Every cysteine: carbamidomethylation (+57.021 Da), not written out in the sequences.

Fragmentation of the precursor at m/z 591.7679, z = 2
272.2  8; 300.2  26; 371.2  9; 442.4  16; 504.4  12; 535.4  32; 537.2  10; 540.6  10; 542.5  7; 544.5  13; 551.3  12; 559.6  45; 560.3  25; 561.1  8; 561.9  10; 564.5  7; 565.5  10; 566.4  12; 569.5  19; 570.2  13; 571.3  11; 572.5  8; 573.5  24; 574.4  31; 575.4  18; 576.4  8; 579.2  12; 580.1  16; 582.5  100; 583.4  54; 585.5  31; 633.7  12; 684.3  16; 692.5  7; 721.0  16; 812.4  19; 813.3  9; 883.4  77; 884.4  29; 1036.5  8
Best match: LWAQM[Oxidation]QM[Oxidation]DK (prob. 0.99)
Molecular formula: C50H79N13O16S2
Mass error: +0.3 ppm
Intensity explained: 44%
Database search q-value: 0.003
Organism: Mus musculus
Measured neutral mass: 1181.521 Da
Order taken from the database: Q6-D8
Peak labels: 272.2 [a2], 300.2 [b2], 371.2 [b3], 442.4 [y7^2], 535.4 [y8^2], 537.2 [y4], 582.5 [precursor-H2O^2], 684.3 [y5], 812.4 [y6], 813.3 [y6 M+1], 883.4 [y7], 884.4 [y7 M+1], 1036.5 [b8]

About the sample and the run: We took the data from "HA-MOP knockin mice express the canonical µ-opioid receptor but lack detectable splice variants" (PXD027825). The origin of the sample is Mus musculus. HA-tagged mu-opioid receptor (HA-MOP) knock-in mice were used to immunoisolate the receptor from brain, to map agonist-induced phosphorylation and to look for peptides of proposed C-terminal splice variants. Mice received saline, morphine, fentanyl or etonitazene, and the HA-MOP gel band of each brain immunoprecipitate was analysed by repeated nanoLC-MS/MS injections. Enzymatic digestion was performed using trypsin. The peptide ions were fragmented by CID; the mass spectrometer was LTQ Orbitrap Velos. Expect fragment mass errors of up to 0.5 m/z.